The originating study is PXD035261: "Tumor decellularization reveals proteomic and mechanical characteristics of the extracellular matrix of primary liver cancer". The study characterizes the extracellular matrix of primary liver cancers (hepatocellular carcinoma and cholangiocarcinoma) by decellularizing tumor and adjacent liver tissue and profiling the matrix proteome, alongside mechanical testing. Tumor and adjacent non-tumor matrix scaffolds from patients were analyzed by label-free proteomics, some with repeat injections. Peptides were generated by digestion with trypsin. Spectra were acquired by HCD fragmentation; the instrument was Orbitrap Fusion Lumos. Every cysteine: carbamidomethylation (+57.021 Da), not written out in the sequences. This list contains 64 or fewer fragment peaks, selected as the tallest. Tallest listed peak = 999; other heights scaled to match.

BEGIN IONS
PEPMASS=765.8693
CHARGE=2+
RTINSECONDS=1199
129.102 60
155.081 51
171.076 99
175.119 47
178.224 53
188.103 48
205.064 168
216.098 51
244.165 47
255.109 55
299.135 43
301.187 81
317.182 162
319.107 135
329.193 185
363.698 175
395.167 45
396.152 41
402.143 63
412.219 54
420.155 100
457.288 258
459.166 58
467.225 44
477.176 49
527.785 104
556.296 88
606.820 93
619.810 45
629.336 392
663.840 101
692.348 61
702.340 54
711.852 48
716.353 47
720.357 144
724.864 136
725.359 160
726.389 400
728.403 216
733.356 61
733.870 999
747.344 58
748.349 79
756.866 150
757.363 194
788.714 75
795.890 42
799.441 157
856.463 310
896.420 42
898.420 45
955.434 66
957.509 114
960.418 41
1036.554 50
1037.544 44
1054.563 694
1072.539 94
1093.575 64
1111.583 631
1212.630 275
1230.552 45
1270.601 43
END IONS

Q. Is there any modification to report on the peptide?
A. Yes. On the peptide: oxidation on M1.

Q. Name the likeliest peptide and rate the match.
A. M[+15.9949]GNTGPTGAVGDRGPK
Confidence: 99%

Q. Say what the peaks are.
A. 129.102 y1-H2O, 155.081 int GP, 188.103 int NT-CO, 205.064 b2, 216.098 int NT, 244.165 y2, 255.109 b3-CH4SO, 301.187 y3, 319.107 b3, 402.143 b4-H2O, 420.155 b4, 457.288 y4, 459.166 b5-H2O, 477.176 b5, 527.785 y11^2+, 556.296 y12^2+, 606.820 y13^2+, 629.336 y6, 663.840 y14^2+, 692.348 y15^2+, 728.403 y7, 733.870 precursor-CH4SO^2+, 756.866 precursor-H2O^2+, 757.363 precursor-NH3^2+, 799.441 y8, 856.463 y9, 957.509 y10, 1036.554 y11-H2O, 1037.544 y11-NH3, 1054.563 y11, 1093.575 y12-H2O, 1111.583 y12, 1212.630 y13, 1230.552 b13

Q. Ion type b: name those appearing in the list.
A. b2, b3, b4, b5 and b13.

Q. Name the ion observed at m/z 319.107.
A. The peak at m/z 319.107 belongs to b3, i.e. the first 3 residues (MGN), charge 1+.